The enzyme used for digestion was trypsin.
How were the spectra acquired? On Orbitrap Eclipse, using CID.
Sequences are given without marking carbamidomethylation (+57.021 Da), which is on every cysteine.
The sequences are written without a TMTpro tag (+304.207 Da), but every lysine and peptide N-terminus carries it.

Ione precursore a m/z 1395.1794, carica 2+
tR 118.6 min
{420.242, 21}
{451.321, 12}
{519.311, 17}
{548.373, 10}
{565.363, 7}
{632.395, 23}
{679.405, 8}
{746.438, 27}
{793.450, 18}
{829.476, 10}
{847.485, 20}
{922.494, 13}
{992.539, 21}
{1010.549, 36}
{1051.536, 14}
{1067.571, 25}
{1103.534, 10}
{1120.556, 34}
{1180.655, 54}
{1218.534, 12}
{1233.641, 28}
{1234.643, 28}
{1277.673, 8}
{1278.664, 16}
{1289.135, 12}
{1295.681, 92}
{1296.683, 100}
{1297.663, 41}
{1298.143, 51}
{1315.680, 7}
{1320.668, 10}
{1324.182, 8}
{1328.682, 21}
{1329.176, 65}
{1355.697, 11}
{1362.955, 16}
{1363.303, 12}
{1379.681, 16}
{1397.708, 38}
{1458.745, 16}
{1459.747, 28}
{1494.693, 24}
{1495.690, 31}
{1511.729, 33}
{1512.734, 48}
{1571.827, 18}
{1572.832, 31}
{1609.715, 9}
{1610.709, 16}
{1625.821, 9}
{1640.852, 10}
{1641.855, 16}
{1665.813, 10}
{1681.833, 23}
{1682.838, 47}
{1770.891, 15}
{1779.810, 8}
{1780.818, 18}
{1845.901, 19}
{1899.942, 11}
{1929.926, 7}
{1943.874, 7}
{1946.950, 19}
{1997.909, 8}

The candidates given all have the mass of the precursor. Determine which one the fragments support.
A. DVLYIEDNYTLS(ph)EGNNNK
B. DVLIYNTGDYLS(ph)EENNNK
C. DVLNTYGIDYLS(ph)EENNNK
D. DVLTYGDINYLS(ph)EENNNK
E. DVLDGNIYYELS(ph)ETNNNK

Answer: C

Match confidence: 0.99
Marked peaks: y1 451.321 | y2 565.363 | y3 679.405 | y4 793.450 | y5 922.494 | y6 1051.536 | y7 1218.534 | y9 1494.693 | y10 1609.715 | y12 1779.810 | b1 420.242 | b2 519.311 | b3 632.395 | b4 746.438 | b5 847.485 | b6 1010.549 | b7 1067.571 | b8 1180.655 | b9 1295.681 | b10 1458.745 | b11 1571.827 | y7-H3PO4 1120.556 | y8-H3PO4 1233.641 | y10-H3PO4 1511.729 | y12-H3PO4 1681.833 | b5-H2O 829.476 | b6-H2O 992.539 | b9-H2O 1277.673 | b9-NH3 1278.664 | b12-H3PO4 1640.852 | y8-H3PO4 M+1 1234.643 | b9 M+1 1296.683 | b10 M+1 1459.747 | y9 M+1 1495.690 | y10-H3PO4 M+1 1512.734 | b11 M+1 1572.832 | y10 M+1 1610.709 | b12-H3PO4 M+1 1641.855 | y12-H3PO4 M+1 1682.838